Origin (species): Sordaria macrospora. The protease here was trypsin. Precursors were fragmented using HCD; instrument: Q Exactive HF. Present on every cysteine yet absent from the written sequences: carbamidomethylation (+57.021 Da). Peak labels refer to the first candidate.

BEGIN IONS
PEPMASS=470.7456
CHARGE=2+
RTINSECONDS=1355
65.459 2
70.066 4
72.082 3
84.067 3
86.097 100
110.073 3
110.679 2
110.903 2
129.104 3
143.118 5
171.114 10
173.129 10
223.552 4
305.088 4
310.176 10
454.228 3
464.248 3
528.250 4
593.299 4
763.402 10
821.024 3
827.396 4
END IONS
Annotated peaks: 310.176 y2, 528.250 y4, 827.396 y7, 171.114 b2, 129.104 y1-H2O, 464.248 y4-CH4SO, 763.402 y7-CH4SO, 143.118 a2, 86.097 imm(L/I)
Candidate peptides:
  IGLEAM[Oxidation]YK [0.99]
Mods: oxidation on M6 | Molecular formula: C42H69N9O13S | Mass error: +3.3 ppm | Share of listed intensity explained: 76% | Taxon: Sordaria macrospora | Observed mass: 939.477 Da | Residues the ladder does not order: L3-E4, A5-M6, Y7-K8